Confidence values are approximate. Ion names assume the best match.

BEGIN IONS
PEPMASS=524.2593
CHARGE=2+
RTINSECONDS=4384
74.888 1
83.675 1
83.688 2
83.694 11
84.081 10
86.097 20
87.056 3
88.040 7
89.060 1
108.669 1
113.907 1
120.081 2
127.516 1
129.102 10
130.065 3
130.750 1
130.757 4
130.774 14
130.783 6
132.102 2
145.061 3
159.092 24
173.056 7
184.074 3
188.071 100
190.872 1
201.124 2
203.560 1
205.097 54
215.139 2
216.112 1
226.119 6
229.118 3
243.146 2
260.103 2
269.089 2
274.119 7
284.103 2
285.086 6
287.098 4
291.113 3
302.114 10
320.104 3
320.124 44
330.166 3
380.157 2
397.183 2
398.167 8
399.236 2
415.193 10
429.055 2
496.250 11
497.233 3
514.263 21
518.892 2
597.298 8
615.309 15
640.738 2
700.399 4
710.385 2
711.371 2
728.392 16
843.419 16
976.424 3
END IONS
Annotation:
  205.097 y1
  320.124 y2
  159.092 imm W
  514.263 b5
  86.097 imm L/I
  728.392 b7
  843.419 b8
  615.309 b6
  496.250 b5-18
  302.114 y2-18
  84.081 imm K-17
  415.193 b4
  597.298 b6-18
  398.167 b4-17
  173.056 b2
  88.040 a1
  287.098 b3
  700.399 a7
  229.118 int LD
  87.056 imm N
  497.233 b5-17
  330.166 int TLD
  145.061 a2
  201.124 int VT
  710.385 b7-18
  399.236 int GNKV
  243.146 int NK
  269.089 b3-18
  711.371 b7-17
  397.183 b4-18
  215.139 int TL
Proposed sequence: DGNKVTLDW
Estimated confidence: 0.99
PTMs: none; Molecular formula: C46H70N12O16; Calculated monoisotopic mass: 1046.5033 Da; Backbone bonds with an ion: 7 of 8; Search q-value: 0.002; From protein: Nucleolin (NCL, P19338); Location: 636-644; Taxon: Homo sapiens; Stretches of unproven order: D1-G2

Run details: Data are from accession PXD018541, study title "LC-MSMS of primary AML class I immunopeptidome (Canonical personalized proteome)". Sample: Homo sapiens. The sample: material: leukemic blasts; clinical group: acute myeloid leukemia; extract: MHC class I peptides. Digestion protocol: none (no protease). Note that the instrument was Q Exactive HF.